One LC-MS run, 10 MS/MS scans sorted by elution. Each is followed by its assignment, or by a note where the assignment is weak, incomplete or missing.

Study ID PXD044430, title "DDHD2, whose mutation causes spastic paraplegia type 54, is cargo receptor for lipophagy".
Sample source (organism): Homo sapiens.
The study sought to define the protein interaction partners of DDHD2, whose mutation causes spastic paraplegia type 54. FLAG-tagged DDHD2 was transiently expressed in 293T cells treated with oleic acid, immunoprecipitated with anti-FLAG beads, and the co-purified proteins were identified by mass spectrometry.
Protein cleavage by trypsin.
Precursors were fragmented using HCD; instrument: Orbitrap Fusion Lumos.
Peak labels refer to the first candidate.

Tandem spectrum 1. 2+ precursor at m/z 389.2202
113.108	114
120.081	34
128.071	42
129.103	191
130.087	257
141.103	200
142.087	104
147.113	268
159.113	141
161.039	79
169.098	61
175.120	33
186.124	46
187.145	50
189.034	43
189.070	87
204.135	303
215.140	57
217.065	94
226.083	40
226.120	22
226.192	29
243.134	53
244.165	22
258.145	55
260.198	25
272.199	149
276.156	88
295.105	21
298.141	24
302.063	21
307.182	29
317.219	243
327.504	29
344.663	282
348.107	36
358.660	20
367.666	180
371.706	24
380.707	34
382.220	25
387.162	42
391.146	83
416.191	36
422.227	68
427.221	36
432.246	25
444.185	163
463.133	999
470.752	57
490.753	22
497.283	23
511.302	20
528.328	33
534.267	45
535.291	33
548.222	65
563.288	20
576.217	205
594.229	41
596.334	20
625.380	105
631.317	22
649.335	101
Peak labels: {"y1+": 147.11, "y2+": 260.20, "y3+": 317.22, "y5+": 535.29, "y6+": 649.34, "b6+": 631.32, "y1-H2O+": 129.10, "y1-NH3+": 130.09, "b2-NH3+": 226.12, "precursor-NH3++": 380.71}
Possible sequences:
- KNSMGIK (confidence 0.75)

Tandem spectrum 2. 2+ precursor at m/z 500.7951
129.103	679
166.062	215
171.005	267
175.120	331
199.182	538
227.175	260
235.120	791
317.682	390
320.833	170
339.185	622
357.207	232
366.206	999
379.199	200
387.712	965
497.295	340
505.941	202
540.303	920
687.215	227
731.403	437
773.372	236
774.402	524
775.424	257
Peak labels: none made
Possible sequences: no confident match

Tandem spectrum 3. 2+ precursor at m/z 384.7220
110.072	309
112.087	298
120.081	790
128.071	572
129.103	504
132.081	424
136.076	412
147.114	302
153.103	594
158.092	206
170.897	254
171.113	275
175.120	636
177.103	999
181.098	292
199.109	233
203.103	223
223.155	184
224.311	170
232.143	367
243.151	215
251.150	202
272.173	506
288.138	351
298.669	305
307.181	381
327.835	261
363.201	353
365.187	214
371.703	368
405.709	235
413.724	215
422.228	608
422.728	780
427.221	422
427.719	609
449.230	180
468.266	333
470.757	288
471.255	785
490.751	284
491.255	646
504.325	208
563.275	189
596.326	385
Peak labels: none made
Possible sequences: unassigned

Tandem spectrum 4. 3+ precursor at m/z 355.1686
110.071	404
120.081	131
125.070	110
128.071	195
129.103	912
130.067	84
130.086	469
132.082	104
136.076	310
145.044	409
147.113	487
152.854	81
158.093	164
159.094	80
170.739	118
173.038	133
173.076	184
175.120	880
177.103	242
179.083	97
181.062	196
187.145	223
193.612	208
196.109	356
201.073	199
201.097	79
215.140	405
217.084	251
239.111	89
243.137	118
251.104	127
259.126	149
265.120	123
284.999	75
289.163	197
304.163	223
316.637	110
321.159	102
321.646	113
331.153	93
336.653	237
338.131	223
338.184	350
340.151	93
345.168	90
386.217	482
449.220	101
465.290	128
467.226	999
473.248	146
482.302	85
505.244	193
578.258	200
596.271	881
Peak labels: none made
Possible sequences: no confident match

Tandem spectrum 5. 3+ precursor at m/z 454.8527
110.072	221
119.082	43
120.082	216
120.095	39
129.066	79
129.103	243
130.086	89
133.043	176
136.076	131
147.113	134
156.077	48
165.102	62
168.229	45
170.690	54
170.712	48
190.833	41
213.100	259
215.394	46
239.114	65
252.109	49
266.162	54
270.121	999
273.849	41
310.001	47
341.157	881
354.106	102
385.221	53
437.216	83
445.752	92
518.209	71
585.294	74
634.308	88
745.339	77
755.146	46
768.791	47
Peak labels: none made
Possible sequences: unknown

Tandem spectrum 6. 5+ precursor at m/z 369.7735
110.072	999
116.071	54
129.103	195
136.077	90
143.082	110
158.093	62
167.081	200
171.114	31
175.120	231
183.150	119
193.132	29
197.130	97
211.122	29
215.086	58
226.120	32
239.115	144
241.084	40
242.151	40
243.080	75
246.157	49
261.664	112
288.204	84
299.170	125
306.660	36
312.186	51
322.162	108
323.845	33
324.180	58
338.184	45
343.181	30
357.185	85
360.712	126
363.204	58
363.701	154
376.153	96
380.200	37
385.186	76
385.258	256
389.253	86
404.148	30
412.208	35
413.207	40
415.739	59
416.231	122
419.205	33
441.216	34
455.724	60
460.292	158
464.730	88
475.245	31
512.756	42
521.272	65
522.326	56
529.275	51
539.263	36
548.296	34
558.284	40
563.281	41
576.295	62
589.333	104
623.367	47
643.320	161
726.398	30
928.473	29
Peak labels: none made
Possible sequences: none found

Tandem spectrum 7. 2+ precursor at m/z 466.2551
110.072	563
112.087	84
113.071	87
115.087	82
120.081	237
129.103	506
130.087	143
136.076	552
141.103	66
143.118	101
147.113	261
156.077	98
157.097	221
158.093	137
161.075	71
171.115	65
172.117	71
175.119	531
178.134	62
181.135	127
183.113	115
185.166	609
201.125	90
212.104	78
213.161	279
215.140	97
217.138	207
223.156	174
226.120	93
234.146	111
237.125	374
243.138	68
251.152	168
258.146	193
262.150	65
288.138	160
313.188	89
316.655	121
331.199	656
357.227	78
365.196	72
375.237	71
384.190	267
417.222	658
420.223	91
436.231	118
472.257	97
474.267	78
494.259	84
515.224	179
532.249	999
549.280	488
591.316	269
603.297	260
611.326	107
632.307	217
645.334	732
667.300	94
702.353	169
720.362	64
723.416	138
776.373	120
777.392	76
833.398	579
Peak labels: none made
Possible sequences: no peptide assigned

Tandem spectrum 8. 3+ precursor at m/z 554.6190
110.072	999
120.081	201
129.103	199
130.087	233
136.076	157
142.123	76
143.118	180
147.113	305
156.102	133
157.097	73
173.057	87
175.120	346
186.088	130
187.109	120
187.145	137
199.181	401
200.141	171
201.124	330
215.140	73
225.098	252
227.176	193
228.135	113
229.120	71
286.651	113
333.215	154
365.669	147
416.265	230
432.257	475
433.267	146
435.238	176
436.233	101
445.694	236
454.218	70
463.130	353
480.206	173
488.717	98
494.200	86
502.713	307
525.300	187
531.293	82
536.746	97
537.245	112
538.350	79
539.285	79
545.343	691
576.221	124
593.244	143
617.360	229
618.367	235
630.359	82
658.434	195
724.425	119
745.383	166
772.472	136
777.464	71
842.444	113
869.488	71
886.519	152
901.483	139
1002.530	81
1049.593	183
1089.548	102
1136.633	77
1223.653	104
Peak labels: none made
Possible sequences: no reliable match

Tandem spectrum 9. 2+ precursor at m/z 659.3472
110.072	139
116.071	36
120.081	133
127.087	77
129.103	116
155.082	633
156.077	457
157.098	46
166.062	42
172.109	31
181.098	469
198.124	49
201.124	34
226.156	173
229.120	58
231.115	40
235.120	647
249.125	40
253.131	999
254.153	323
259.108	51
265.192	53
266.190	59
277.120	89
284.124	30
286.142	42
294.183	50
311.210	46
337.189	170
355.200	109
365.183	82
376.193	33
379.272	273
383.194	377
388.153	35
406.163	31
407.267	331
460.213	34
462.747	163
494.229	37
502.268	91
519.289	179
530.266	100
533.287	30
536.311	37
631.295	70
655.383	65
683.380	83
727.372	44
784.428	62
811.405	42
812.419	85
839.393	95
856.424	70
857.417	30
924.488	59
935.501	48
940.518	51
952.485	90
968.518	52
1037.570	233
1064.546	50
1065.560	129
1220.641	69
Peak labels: none made
Possible sequences: none found

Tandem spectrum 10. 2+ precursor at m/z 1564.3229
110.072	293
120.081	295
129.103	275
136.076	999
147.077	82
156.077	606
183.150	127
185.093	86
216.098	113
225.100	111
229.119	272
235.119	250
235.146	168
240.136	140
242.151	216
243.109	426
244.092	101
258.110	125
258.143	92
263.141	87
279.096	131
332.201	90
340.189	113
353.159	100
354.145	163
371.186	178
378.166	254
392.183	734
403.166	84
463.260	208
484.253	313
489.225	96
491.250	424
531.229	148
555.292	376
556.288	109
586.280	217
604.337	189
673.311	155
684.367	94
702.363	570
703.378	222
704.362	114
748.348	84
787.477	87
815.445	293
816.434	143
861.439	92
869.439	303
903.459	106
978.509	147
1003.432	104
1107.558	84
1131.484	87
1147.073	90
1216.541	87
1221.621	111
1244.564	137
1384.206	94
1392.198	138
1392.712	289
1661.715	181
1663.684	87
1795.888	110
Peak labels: none made
Possible sequences: unidentified